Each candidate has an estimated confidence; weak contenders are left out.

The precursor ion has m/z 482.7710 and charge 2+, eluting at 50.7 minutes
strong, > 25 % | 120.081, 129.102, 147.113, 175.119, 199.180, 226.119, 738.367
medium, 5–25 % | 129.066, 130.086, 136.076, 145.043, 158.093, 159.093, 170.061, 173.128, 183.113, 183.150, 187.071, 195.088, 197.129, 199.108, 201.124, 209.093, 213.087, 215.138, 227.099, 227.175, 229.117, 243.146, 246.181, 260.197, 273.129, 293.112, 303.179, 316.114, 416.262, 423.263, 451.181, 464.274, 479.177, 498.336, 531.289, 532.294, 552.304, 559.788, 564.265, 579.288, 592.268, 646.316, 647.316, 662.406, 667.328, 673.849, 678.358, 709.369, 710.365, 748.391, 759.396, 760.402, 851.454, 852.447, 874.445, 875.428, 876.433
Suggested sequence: LIADEYLK
Posterior probability: 99%
Not ruled out: nothing close
Elemental formula: C45H73N9O14
Theoretical neutral mass: 963.5277 Da
Precursor mass error: -0.3 ppm
Explained intensity: 44%
Backbone bonds with an ion: 7 of 7
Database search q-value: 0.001
From protein: Carboxylic ester hydrolase (ces3, A0A8P4KE00)
Protein positions: 415-422
Taxon: Dicentrarchus labrax
Measured neutral mass: 963.527 Da
Residues the ladder does not order: none
Peaks accounted for: 147.11 (y1); 260.20 (y2); 423.26 (y3); 552.30 (y4); 667.33 (y5); 738.37 (y6); 851.45 (y7); 227.18 (b2); 129.10 (y1-H2O); 130.09 (y1-NH3); 199.18 (a2); 316.11 (int ADE); 479.18 (int ADEY); 136.08 (immonium Y)

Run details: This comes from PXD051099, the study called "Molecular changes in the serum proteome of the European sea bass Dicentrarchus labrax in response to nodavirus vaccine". Taxon: Dicentrarchus labrax. Digested with trypsin. These spectra were measured on Orbitrap Exploris 480.